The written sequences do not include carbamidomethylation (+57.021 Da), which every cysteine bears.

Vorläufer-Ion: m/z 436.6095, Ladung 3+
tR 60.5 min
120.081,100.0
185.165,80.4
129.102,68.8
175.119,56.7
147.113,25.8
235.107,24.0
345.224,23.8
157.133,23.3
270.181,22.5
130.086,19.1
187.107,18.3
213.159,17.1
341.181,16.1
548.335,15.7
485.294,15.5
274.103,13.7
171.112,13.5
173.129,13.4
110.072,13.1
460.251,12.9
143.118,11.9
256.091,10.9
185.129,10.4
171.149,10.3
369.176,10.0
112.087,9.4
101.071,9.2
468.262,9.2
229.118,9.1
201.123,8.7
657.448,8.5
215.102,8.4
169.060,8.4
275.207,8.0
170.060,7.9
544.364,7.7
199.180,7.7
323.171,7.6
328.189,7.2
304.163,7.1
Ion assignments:
* 175.119 = y1
* 485.294 = y4
* 548.335 = y10^2
* 213.159 = b2
* 270.181 = b3
* 468.262 = y4-NH3
* 185.165 = a2
* 328.189 = int VVE
* 112.087 = Imm-R-NH3
Proposed peptide: VIGLVVEIPGRR
Confidence: 0.90
Modified residues: none; Chemical formula: C59H106N18O15; Theoretical neutral mass: 1306.8085 Da; Precursor error: -1.4 ppm; Explained intensity: 30%; Bonds covered: 4 of 11; Measured neutral mass: 1306.807 Da

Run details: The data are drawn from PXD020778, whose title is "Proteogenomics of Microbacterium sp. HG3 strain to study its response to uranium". Species of origin: Microbacterium sp. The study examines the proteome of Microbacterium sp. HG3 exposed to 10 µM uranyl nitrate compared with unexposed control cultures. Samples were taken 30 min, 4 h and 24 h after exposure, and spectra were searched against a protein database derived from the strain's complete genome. Conditions of this sample: strain: HG3. Proteins were digested with trypsin. Instrument = Q Exactive HF.